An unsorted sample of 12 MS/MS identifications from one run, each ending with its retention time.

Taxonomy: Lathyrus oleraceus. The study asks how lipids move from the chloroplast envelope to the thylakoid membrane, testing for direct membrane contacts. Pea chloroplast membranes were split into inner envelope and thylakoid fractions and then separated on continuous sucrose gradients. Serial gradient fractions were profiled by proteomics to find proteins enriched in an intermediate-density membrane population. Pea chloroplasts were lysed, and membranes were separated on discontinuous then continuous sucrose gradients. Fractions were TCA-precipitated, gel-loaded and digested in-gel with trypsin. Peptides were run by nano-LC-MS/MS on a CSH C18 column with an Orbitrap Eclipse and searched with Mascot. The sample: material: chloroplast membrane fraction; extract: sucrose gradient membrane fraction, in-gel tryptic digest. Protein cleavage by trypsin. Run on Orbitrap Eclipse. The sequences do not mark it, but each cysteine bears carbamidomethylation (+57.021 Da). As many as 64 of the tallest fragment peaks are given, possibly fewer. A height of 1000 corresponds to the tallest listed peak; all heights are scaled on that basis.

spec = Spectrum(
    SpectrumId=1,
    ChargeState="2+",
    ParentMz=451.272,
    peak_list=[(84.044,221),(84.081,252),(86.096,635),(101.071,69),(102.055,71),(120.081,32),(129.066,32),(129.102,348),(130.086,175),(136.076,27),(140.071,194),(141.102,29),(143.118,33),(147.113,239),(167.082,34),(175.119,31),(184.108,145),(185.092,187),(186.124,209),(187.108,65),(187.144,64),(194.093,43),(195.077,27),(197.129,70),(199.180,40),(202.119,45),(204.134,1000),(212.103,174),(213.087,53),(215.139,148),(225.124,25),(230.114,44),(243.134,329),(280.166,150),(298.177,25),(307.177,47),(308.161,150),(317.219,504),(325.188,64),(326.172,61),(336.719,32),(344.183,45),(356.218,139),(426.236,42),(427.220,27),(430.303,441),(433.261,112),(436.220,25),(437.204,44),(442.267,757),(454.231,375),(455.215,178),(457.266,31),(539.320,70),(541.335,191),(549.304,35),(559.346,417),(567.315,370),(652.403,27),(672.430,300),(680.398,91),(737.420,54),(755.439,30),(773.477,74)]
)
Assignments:
y1 +K 147.113
y2 +G 204.134
y3 +L 317.219
y4 +L 430.303
y5 +E 559.346
y6 +L 672.430
y6++ 336.719
y7 +T 773.477
b2 +QT 230.114
y1-H2O 129.102
y1-NH3 130.086
y2-H2O 186.124
y2-NH3 187.108
y5-H2O 541.335
b2-H2O 212.103
b2-NH3 213.087
b3-H2O 325.188
b3-NH3 326.172
b4-H2O 454.231
b4-NH3 455.215
b5-H2O 567.315
b6-H2O 680.398
b7-H2O 737.420
a1 101.071
a2 202.119
precursor-H2O++ 442.267
int TL-CO 187.144
int TL-H2O 197.129
int TL 215.139
int LE-H2O 225.124
int LE 243.134
int TLE 344.183
int LEL 356.218
int TLEL 457.266
Imm-E-H2O 84.044
Imm-K-NH3 84.081
Imm-L/I 86.096
Imm-E 102.055
Interpretation: QTLELLGK [confident]
Eluted at 49.3 min

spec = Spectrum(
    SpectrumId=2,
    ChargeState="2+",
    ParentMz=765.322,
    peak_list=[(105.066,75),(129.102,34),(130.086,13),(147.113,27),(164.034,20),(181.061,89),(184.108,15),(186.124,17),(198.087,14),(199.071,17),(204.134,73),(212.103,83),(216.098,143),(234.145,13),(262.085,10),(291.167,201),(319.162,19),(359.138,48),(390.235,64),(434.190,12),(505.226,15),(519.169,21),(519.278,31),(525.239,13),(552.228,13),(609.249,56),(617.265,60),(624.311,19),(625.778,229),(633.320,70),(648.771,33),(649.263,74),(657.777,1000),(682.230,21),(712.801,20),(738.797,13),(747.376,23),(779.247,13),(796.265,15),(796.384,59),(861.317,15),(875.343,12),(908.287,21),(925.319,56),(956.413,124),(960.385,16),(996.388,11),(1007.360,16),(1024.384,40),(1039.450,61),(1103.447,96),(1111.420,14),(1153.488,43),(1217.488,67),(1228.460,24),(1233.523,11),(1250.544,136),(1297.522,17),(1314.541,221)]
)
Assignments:
y1 +K 147.113
y2 +G 204.134
y3 +S 291.167
y4 +V 390.235
y5 +E 519.278
y6 +N 633.320
y7 +Y 796.384
y8 +C 956.413
y9 +M(ox) 1103.447
y9++ 552.228
y10 +N 1217.488
y10++ 609.249
y11 +P 1314.541
y11++ 657.777
b2 +SQ 216.098
y1-H2O 129.102
y1-NH3 130.086
y2-H2O 186.124
y9-CH4SO 1039.450
y10-CH4SO 1153.488
y11-CH4SO 1250.544
y11-NH3 1297.522
y11-CH4SO++ 625.778
y11-H2O++ 648.771
y11-NH3++ 649.263
y12-H2O++ 712.801
b2-H2O 198.087
b2-NH3 199.071
int PN-CO 184.108
int PN 212.103
int NM(ox) 262.085
int PNM(ox) 359.138
int PNM(ox)C 519.169
int PNM(ox)CY 682.230
Interpretation: SQPNM(ox)CYNEVSGK [confident]
Eluted at 17.4 min

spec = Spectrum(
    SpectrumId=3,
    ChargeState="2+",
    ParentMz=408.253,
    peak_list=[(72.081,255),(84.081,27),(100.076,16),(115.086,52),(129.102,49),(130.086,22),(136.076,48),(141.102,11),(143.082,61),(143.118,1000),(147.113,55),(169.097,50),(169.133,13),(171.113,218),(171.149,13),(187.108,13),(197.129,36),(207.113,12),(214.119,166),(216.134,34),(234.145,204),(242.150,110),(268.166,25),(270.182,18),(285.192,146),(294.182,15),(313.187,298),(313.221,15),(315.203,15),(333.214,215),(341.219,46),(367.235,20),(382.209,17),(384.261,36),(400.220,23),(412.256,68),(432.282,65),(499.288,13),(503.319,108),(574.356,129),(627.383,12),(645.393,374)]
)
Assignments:
y1 +K 147.113
y2 +S 234.145
y3 +V 333.214
y4 +V 432.282
y5 +A 503.319
y6 +A 574.356
y7 +A 645.393
b2 +AV 171.113
b3 +A 242.150
b4 +A 313.187
y1-H2O 129.102
y1-NH3 130.086
y2-H2O 216.134
y3-H2O 315.203
y7-H2O 627.383
a2 143.118
a4 285.192
int AA-CO 115.086
int AA 143.082
int VS-H2O 169.097
int VS 187.108
int AAA 214.119
int AVV 270.182
int AAVV 341.219
Imm-V 72.081
Imm-K-NH3 84.081
Interpretation: AVAAAVVSK [confident]
Eluted at 16.8 min

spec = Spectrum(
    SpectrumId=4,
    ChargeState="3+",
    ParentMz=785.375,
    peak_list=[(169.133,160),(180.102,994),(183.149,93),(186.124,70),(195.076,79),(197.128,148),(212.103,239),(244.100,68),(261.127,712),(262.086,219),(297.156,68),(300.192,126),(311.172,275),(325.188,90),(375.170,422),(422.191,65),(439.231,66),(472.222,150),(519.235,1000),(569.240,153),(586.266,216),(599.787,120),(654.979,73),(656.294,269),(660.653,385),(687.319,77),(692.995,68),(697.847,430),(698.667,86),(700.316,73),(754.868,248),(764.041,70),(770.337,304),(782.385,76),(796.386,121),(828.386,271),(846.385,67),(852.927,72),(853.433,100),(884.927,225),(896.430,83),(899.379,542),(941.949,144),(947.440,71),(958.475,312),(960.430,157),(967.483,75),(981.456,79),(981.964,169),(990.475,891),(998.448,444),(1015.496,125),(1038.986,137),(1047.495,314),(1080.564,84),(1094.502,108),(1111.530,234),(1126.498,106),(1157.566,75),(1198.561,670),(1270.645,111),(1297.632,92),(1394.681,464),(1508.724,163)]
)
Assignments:
y4 519.235
y5 +H 656.294
y6 +N 770.337
y7 +E 899.379
y8 +V 998.448
y9 +L 1111.530
y10 +S 1198.561
y10++ 599.787
y11 +V 1297.632
y12 +P 1394.681
y12++ 697.847
y13 +N 1508.724
y13++ 754.868
y14++ +M(ox) 828.386
y15++ +L 884.927
y16++ +N 941.949
y17++ +P 990.475
y17+++ 660.653
y18++ +N 1047.495
y18+++ 698.667
b2 +LM(ox) 261.127
b3 +N 375.170
b4 +P 472.222
b5 +N 586.266
b7 +LM(ox) 846.385
b8 +N 960.430
y9-NH3 1094.502
y14-CH4SO++ 796.386
y15-CH4SO++ 852.927
y17-CH4SO++ 958.475
y17-NH3++ 981.964
y18-CH4SO++ 1015.496
y18-NH3++ 1038.986
b2-CH4SO 197.128
b3-CH4SO 311.172
b5-NH3 569.240
b7-CH4SO 782.385
b8-CH4SO 896.430
precursor-CH4SO+++ 764.041
int NP 212.103
int M(ox)N 262.086
int VSL 300.192
int PNL 325.188
int NPNL 439.231
y15-CH4SO++ M+1 853.433
Interpretation: LM(ox)NPNLM(ox)NPVSLVENHPSCR [confident]
Eluted at 68.5 min

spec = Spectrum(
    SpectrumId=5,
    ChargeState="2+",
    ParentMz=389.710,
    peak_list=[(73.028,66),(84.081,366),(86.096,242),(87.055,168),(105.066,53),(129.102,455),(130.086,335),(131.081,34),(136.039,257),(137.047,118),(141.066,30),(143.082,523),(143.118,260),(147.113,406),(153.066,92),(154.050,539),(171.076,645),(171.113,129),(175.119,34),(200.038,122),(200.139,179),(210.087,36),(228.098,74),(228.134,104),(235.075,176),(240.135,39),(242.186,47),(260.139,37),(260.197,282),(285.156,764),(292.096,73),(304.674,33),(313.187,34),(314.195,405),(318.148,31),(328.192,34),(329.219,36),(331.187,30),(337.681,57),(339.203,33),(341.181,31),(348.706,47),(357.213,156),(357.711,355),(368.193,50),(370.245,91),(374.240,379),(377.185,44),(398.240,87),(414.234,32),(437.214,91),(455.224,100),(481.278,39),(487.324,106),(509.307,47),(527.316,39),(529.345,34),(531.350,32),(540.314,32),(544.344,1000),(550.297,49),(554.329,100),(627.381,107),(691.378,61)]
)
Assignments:
y1 +K 147.113
y2 +L 260.197
y3 +N 374.240
y4 +I 487.324
y5 +G 544.344
y6 +M(ox) 691.378
b2 +SM(ox) 235.075
b3 +G 292.096
y1-H2O 129.102
y1-NH3 130.086
y2-H2O 242.186
y3-NH3 357.213
y5-NH3 527.316
y6-CH4SO 627.381
y6-NH3++ 337.681
b2-CH4SO 171.076
b3-CH4SO 228.098
b4-CH4SO 341.181
b5-CH4SO 455.224
precursor-CH4SO++ 357.711
int GIN 285.156
int M(ox)GI 318.148
int GINL 398.240
Imm-K-NH3 84.081
Imm-L/I 86.096
Imm-N 87.055
Interpretation: SM(ox)GINLK [confident]
Eluted at 18.6 min

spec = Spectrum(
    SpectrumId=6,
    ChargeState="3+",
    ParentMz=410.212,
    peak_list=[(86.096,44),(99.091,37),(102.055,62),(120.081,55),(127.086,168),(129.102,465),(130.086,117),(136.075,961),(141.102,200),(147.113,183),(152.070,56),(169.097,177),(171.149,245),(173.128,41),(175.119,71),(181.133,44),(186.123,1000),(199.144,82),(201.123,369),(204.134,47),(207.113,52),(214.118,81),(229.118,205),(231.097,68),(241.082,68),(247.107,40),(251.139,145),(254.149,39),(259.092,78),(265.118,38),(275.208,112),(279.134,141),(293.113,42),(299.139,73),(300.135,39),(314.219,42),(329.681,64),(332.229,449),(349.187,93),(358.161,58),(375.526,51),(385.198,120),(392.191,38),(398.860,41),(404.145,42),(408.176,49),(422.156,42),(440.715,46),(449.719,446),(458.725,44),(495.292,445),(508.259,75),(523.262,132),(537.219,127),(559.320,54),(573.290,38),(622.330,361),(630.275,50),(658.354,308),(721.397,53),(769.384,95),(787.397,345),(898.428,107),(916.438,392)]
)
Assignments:
y1 +K 147.113
y2 +K 275.208
y3 +G 332.229
y4 +Y 495.292
y5 +Y 658.354
y5++ 329.681
y6 +E 787.397
y7 +E 916.438
y7++ 458.725
y8++ +V 508.259
b2 +NV 214.118
y1-H2O 129.102
y1-NH3 130.086
y3-H2O 314.219
y6-H2O 769.384
y6-H2O++ 385.198
y7-H2O 898.428
y7-H2O++ 449.719
a2 186.123
int VE-CO 201.123
int VE 229.118
int EE-CO 231.097
int EE-H2O 241.082
int EE 259.092
int EY-CO 265.118
int EY 293.113
int YGK 349.187
int VEE 358.161
int EEY-H2O 404.145
int EEY 422.156
Imm-E 102.055
Imm-Y 136.075
Interpretation: NVVEEYYGKK [confident]
Looks chimeric with: VVVFNSR/2 at m/z 410.74, with y1 175.119, b2 199.144, y4 523.262, b5 559.320, y5 622.330, y6 721.397
Eluted at 25.4 min

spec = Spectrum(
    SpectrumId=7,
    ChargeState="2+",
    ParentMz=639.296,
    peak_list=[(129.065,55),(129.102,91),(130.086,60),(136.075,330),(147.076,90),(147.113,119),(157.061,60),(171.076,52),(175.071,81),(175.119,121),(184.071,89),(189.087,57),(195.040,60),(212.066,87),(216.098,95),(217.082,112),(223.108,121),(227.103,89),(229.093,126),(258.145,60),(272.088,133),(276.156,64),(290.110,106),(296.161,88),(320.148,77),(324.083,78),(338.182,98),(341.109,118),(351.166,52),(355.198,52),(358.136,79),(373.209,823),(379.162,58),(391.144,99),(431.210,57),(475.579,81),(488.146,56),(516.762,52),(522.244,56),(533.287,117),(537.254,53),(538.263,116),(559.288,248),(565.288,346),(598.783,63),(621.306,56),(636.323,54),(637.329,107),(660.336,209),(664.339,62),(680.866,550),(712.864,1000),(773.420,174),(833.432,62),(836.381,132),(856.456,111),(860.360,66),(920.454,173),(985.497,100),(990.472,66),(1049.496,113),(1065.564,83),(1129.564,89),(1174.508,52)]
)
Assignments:
y1 +K 147.113
y2 +E 276.156
y3 +P 373.209
y4 +W 559.288
y5 +T 660.336
y6 +L 773.420
y7 +M(ox) 920.454
y8 +E 1049.496
b2 +NN 229.093
b3 +E 358.136
y1-H2O 129.102
y1-NH3 130.086
y2-H2O 258.145
y3-H2O 355.198
y7-CH4SO 856.456
y8-CH4SO 985.497
b2-NH3 212.066
b3-NH3 341.109
b4-NH3 488.146
Interpretation: NNEM(ox)LTWPEK [confident]
Eluted at 45.9 min

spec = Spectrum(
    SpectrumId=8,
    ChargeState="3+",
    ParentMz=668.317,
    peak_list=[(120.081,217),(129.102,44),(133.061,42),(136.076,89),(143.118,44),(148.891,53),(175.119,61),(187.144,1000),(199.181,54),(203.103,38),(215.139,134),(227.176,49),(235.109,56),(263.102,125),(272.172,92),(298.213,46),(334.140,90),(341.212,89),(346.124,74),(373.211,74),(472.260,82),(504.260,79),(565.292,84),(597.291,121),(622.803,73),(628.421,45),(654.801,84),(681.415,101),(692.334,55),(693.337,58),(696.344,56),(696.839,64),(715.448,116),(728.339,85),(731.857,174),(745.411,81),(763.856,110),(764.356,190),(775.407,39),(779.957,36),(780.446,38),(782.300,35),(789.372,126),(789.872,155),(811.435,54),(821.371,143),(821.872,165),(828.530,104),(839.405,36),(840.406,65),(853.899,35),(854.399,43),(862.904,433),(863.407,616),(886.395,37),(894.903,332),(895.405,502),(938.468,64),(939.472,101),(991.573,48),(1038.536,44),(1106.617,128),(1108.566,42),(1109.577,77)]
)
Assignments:
y1 +R 175.119
y2 +P 272.172
y6 745.411
y6++ 373.211
y8++ +FD 504.260
y10++ +AD 597.291
y11++ +D 654.801
y12++ +F 728.339
y13++ +A 763.856
y14++ +D 821.371
y15++ +F 894.903
b2 +TI 215.139
y6-CH4SO 681.415
y6-CH4SO++ 341.212
y8-CH4SO++ 472.260
y10-CH4SO++ 565.292
y11-CH4SO++ 622.803
y12-CH4SO++ 696.344
y13-CH4SO++ 731.857
y14-CH4SO++ 789.372
y15-CH4SO++ 862.904
y15-NH3++ 886.395
a2 187.144
int FD-CO 235.109
int FD 263.102
int FDA 334.140
Imm-F 120.081
y13++ M+1 764.356
y14-CH4SO++ M+1 789.872
y14++ M+1 821.872
y15-CH4SO++ M+1 863.407
y15++ M+1 895.405
Interpretation: TIFDAFDADFDGM(ox)LRPR [confident]
Eluted at 94.7 min

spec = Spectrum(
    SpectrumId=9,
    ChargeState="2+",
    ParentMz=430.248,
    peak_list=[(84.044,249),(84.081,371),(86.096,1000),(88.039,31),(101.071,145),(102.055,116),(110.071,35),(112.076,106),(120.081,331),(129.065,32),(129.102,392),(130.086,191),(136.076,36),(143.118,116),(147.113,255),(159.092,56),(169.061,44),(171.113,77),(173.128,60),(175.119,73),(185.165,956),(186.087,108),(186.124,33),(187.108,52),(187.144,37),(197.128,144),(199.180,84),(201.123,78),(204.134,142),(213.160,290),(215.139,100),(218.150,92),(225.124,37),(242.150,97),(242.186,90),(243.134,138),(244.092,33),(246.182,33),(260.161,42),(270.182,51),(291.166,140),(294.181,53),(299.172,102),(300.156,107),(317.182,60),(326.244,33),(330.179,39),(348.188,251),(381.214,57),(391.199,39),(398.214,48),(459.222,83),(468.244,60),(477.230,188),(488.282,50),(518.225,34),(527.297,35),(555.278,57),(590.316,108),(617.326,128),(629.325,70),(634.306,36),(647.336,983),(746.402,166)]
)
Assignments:
y1 +K 147.113
y2 +G 204.134
y3 +S 291.166
y4 +G 348.188
y5 +E 477.230
y6 +L 590.316
y7 +G 647.336
y8 +V 746.402
b2 +LV 213.160
b3 +G 270.182
y1-H2O 129.102
y1-NH3 130.086
y2-H2O 186.124
y2-NH3 187.108
y4-H2O 330.179
y5-H2O 459.222
y7-H2O 629.325
a2 185.165
a3 242.186
int GL-CO 143.118
int GL 171.113
int LE-CO 215.139
int LE-H2O 225.124
int LE 243.134
int GLE 300.156
Imm-E-H2O 84.044
Imm-K-NH3 84.081
Imm-L/I 86.096
Imm-E 102.055
Interpretation: LVGLEGSGK [confident]
Looks chimeric with: FKDVDESSSFK/3 at m/z 430.21, with y2 294.181, y3 381.214, b3 391.199, y4 468.244, y5 555.278
Eluted at 24.9 min

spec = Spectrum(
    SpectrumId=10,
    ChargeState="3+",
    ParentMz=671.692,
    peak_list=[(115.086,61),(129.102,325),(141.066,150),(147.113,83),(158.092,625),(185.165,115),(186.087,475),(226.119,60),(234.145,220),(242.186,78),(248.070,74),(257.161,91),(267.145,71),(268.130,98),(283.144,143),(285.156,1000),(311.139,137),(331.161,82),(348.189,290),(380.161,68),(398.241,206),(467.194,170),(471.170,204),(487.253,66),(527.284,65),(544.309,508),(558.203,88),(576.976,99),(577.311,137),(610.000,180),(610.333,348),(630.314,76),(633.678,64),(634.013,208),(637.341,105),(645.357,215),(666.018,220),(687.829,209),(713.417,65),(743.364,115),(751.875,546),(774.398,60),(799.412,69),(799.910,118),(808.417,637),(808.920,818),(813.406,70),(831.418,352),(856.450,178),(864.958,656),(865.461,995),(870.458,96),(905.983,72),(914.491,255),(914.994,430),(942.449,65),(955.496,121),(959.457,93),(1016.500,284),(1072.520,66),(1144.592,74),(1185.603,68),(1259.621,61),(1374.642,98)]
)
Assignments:
y1 +K 147.113
y2 +S 234.145
y3 +N 348.189
y5 +PV 544.309
y6 +T 645.357
y7 +E 774.398
y8 +G 831.418
y10 +GQ 1016.500
y11 +K 1144.592
y12 +D 1259.621
y12++ 630.314
y13 +D 1374.642
y13++ 687.829
y14++ +K 751.875
y15++ +L 808.417
y16++ +I 864.958
y16+++ 576.976
y17++ +V 914.491
y17+++ 610.000
y18+++ +A 633.678
b2 +NA 186.087
b3 +V 285.156
b4 +I 398.241
y1-H2O 129.102
y3-NH3 331.161
y5-NH3 527.284
y8-H2O 813.406
y9-NH3 942.449
y14-NH3++ 743.364
y15-H2O++ 799.412
y15-NH3++ 799.910
y16-NH3++ 856.450
y17-NH3++ 905.983
b3-H2O 267.145
b3-NH3 268.130
a2 158.092
a3 257.161
precursor-NH3+++ 666.018
int LK 242.186
int KDDK 487.253
y16+++ M+1 577.311
y17+++ M+1 610.333
y15++ M+1 808.920
y16++ M+1 865.461
y17++ M+1 914.994
Interpretation: NAVILKDDKGQGETPVNSK [confident]
Eluted at 22.6 min

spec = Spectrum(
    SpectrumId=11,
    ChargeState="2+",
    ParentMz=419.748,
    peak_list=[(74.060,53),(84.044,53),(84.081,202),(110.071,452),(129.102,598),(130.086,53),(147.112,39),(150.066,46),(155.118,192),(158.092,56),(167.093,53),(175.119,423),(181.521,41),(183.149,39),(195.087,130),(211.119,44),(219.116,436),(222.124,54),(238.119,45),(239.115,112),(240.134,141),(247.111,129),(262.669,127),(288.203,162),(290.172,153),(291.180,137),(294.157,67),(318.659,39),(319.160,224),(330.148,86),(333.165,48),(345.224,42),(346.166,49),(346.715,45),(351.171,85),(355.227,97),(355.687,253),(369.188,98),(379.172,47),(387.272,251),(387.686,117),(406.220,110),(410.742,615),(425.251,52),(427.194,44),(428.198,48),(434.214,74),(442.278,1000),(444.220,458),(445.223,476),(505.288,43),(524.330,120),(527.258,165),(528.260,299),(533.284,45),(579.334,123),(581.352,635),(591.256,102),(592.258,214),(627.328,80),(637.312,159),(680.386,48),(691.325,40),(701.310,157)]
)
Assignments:
y1 +R 175.119
y2 +L 288.203
y3 +V 387.272
y4 +H 524.330
y4++ 262.669
y5 +G 581.352
y5++ 291.180
y6++ +K 355.227
y1-NH3 158.092
y6-NH3++ 346.715
b2-H2O 240.134
b4-H2O 434.214
b5-H2O 533.284
precursor-H2O++ 410.742
int GHV 294.157
Imm-E-H2O 84.044
Imm-K-NH3 84.081
Imm-H 110.071
Interpretation: EKGHVLR [confident]
Eluted at 11.4 min

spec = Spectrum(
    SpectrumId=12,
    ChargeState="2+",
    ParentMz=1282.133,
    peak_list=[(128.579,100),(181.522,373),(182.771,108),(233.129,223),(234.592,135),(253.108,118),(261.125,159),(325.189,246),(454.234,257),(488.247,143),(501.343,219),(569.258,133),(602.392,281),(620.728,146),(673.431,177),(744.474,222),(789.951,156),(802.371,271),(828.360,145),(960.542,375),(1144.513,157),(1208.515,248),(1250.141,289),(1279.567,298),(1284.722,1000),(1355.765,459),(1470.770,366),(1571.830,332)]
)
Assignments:
y4 501.343
y5 +T 602.392
y6 +A 673.431
y7 +A 744.474
y9 +SE 960.542
y12 +PNL 1284.722
y13 +A 1355.765
y14 +D 1470.770
y15 +T 1571.830
b2 +YP 261.125
b4 +LN 488.247
b10 1208.515
b11 +A 1279.567
a2 233.129
precursor-CH4SO++ 1250.141
int PLN 325.189
int PLNE 454.234
int PLNED 569.258
Interpretation: YPLNEDM(ox)LTDAPNLSEAATQLIK [confident]
Eluted at 98.7 min